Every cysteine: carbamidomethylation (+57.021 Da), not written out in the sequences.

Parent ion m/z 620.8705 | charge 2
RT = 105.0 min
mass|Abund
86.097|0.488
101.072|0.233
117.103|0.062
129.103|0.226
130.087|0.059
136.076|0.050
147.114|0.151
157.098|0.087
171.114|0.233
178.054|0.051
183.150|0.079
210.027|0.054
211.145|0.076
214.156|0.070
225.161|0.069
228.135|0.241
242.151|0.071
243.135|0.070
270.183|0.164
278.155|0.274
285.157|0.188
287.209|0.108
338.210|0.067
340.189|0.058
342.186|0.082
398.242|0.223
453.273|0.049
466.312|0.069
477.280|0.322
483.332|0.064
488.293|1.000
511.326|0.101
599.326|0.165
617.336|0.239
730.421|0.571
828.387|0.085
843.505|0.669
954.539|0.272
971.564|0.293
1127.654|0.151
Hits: {"LGVQLLEPIMK": "99%"}
PTMs: none | Elemental formula: C57H101N13O15S | Theoretical neutral mass: 1239.7261 Da | Error: +0.3 ppm | Matched intensity: 92% | Bonds covered: 9 of 10 | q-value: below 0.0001 | Order not fixed by the main ion series: P8-I9
Fragment ions: 86.097 = immonium L/I, 101.072 = immonium Q, 129.103 = y1-H2O, 130.087 = y1-NH3, 147.114 = y1, 157.098 = internal-GV, 171.114 = b2, 183.150 = internal-PI-CO, 211.145 = internal-PI, 214.156 = internal-QL-CO, 228.135 = internal-VQ, 242.151 = internal-QL, 243.135 = internal-LE, 270.183 = b3, 278.155 = y2, 285.157 = internal-GVQ, 340.189 = internal-LEP, 342.186 = internal-PIM, 398.242 = b4, 453.273 = internal-LLEP, 477.280 = y8-H2O^2, 483.332 = a5, 488.293 = y4, 511.326 = b5, 599.326 = y5-H2O, 617.336 = y5, 730.421 = y6, 843.505 = y7, 954.539 = y8-NH3, 971.564 = y8, 1127.654 = y10

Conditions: The protein sample was treated with trypsin for digestion. Acquisition instrument: Q Exactive.